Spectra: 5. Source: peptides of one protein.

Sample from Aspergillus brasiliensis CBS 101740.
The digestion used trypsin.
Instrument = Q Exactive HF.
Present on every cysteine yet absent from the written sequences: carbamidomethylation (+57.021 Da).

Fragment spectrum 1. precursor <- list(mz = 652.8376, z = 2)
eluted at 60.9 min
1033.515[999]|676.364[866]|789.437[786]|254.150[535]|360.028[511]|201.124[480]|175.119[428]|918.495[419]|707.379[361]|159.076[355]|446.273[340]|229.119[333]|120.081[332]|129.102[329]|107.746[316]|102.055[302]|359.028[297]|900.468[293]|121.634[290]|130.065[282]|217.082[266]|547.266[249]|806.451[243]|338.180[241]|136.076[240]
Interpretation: ASLDELTESIAR (99%)
Identified fragments: 175.12 y1 | 446.27 y4 | 676.36 y6 | 789.44 y7 | 918.50 y8 | 1033.52 y9 | 159.08 b2 | 900.47 y8-H2O | 254.15 b3-H2O | 201.12 internal SL | 217.08 internal ES | 229.12 internal LD | 102.06 imm E

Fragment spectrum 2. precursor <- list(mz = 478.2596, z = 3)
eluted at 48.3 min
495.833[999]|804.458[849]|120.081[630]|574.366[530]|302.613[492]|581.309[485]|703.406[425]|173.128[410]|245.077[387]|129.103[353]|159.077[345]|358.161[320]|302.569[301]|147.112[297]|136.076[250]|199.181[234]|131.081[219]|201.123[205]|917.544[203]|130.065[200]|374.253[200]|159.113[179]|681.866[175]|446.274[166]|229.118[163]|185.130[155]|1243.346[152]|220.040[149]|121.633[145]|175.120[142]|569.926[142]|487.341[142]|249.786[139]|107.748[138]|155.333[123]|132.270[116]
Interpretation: ASLDELTESIARK (99%)
Identified fragments: 147.11 y1 | 374.25 y3 | 487.34 y4 | 574.37 y5 | 703.41 y6 | 804.46 y7 | 917.54 y8 | 581.31 y10²⁺ | 159.08 b2 | 129.10 y1-H2O | 131.08 a2 | 358.16 internal LDE

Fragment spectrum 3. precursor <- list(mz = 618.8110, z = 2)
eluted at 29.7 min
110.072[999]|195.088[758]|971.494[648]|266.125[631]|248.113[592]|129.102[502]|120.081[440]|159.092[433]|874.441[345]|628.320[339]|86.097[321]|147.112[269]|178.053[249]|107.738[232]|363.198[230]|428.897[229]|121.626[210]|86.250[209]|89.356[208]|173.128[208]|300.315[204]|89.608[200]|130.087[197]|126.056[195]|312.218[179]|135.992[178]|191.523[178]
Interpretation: HGAPPPAWFEK (99%)
Identified fragments: 147.11 y1 | 874.44 y7 | 971.49 y8 | 195.09 b2 | 266.13 b3 | 628.32 b7 | 129.10 y1-H2O | 130.09 y1-NH3 | 248.11 b3-H2O | 110.07 imm H | 120.08 imm F | 159.09 imm W

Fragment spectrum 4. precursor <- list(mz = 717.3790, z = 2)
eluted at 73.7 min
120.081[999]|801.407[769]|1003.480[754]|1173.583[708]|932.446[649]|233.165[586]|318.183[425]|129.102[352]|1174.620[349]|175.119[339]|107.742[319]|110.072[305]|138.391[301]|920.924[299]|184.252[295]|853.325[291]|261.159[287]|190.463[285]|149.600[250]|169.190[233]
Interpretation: FIGLAMPTDLAER (99%)
Identified fragments: 175.12 y1 | 801.41 y7 | 932.45 y8 | 1003.48 y9 | 1173.58 y11 | 261.16 b2 | 318.18 b3 | 233.17 a2 | 120.08 imm F

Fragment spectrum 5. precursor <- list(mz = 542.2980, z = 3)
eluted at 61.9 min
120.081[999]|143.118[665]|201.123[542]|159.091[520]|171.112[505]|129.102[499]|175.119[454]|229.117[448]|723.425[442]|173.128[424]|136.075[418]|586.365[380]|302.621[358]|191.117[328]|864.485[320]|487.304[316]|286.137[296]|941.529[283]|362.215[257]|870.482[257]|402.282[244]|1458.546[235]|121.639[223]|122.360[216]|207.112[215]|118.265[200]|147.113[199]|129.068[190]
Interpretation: GLVEVDAAFHVQIAR (99%)
Identified fragments: 175.12 y1 | 586.37 y5 | 723.43 y6 | 362.22 y6²⁺ | 870.48 y7 | 941.53 y8 | 171.11 b2 | 143.12 a2 | 201.12 internal VE-CO | 229.12 internal VE | 286.14 internal VDA | 120.08 imm F

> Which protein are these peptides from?
Uncharacterized protein (ASPBRDRAFT_129606, A0A1L9UDM2).

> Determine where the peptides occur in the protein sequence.
FIGLAMPTDLAER (109-121), ASLDELTESIAR (159-170), ASLDELTESIARK (159-171), GLVEVDAAFHVQIAR (190-204), HGAPPPAWFEK (340-350).

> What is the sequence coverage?
Sequence coverage: 52/691 residues, 8%.